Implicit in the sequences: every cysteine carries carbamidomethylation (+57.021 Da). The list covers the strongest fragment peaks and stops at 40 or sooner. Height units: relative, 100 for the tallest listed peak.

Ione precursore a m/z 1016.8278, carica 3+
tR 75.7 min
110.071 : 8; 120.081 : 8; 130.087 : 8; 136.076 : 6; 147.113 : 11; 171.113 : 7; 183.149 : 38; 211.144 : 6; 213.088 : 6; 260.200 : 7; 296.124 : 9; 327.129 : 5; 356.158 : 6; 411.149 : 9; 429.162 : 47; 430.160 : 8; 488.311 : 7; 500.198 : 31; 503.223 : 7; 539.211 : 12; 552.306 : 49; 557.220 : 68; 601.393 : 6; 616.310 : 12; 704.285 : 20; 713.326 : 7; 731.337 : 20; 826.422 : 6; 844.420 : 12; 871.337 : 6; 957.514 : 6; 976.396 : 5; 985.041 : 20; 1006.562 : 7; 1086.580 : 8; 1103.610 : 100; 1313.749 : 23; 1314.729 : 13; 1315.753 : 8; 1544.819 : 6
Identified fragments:
ion	m/z
y1 +K	147.113
y2 +L	260.200
y4 +DI	488.311
y5 +I	601.393
y9	1006.562
y10 +P	1103.610
y10^2+	552.306
y12 +PI	1313.749
b2 +[Gln->pyro-Glu]-QT	213.088
b4 +TD	429.162
b5 +A	500.198
b6 +G	557.220
b7 +F	704.285
b10 +GQS	976.396
y1-NH3	130.087
y10-NH3	1086.580
b3-H2O	296.124
b4-H2O	411.149
b6-H2O	539.211
int. GI	171.113
int. PI-CO	183.149
int. PI	211.144
int. GGDP	327.129
int. PGSN	356.158
int. PGSNF	503.223
int. PGSNFI	616.310
immonium F	120.081
Best match: [Gln->pyro-Glu]-QTTDAGFGQSTCVGIGGDPIPGSNFIDILK (fairly high, 90%)
Modified residues: cyclisation to pyroglutamate on the N-terminus; Formula: C133H206N34O46S; Intensity explained: 81%; Bonds covered: 13 of 29; Precursor neutral mass: 3047.462 Da; Residues the ladder does not order: Q1-T2, T3-D4, G8-S10, T11-D18, P19-I20, G22-F25, D27-I28

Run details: Digestion was done with trypsin.